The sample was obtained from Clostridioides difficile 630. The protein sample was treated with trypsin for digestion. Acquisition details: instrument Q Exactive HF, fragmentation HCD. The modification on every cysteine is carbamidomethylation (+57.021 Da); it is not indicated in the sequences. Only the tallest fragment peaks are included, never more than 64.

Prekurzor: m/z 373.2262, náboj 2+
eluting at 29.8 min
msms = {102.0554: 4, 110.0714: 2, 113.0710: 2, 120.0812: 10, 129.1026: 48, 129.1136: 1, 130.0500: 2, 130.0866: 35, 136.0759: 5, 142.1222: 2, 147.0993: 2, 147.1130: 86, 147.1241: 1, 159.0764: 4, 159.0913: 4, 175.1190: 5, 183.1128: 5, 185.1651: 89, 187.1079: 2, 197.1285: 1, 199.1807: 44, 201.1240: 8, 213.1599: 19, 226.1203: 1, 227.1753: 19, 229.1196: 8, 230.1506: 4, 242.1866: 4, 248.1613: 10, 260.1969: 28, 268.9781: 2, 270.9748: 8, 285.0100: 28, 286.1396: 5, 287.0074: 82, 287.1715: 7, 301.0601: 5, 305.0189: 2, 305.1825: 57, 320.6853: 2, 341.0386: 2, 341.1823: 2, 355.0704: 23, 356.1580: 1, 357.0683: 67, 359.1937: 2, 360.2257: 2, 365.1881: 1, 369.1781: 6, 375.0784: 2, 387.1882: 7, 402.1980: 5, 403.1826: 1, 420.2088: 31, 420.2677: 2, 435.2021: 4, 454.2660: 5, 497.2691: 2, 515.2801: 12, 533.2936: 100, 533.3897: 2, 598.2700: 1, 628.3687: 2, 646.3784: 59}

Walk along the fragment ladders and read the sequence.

A neutral mass of 744.438 Da follows from the precursor at m/z 373.2262 with charge 2+.

y series, reading in from the C-terminus, initial value water plus a proton (19.018):
y1 147.1130: +128.0952 = K
y2 248.1613: +101.0483 = T
y3 305.1825: +57.0212 = G
y4 420.2088: +115.0263 = D
y5 533.2936: +113.0848 = L/I
y6 646.3784: +113.0848 = L/I
The last y ion falls 99.07 short of MH+, which corresponds to V

Peptide matched to the spectrum: VLLDGTK, computed mass 744.438 Da. Note that the steps do not separate L from I.

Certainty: almost certain, 99%
Identified fragments: 129.1026 y1-H2O | 130.0866 y1-NH3 | 147.1130 y1 | 159.0764 internal GT | 185.1651 a2 | 199.1807 internal LL-CO | 201.1240 internal LD-CO | 213.1599 b2 | 227.1753 internal LL | 229.1196 internal LD | 230.1506 y2-H2O | 248.1613 y2 | 286.1396 internal LDG | 287.1715 y3-H2O | 305.1825 y3 | 387.1882 internal LDGT | 402.1980 y4-H2O | 403.1826 y4-NH3 | 420.2088 y4 | 515.2801 y5-H2O | 533.2936 y5 | 628.3687 y6-H2O | 646.3784 y6